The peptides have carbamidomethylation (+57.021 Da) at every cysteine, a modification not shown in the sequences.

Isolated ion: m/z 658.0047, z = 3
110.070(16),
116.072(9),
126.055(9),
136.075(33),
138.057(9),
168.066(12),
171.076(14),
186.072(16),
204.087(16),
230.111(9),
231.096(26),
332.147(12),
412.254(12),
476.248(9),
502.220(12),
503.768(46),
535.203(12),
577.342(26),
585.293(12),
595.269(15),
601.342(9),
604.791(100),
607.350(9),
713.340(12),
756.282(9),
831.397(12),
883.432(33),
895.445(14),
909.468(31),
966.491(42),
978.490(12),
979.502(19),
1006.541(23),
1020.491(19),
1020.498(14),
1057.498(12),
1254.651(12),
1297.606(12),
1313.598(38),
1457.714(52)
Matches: {"TEEPKPAAAAPPEEAAPPAK": "90%"}
PTMs: none | Calculated monoisotopic mass: 1970.9949 Da | Intensity explained: 26% | Cleavages seen: 6 of 19 | Neutral mass: 1970.992 Da
Fragment ions: y4 (412.25), y9 (909.47), y10++ +P (503.77), b2 +TE (231.10), b5 +EPK (585.29), b9 (895.45), b10 +A (966.49), a3 (332.15), int(PPEEAA) (595.27)

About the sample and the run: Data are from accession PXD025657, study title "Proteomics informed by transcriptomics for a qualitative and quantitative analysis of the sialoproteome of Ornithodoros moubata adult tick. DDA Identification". organism=Ornithodoros moubata. Saliva of adult Ornithodoros moubata ticks was analysed separately for females and males to characterise the salivary proteome. Three biological replicate saliva pools per sex were run by label-free DDA LC-MS/MS. The sample: material: saliva; time: adult. The digesting enzyme was trypsin. MS instrument: TripleTOF 6600.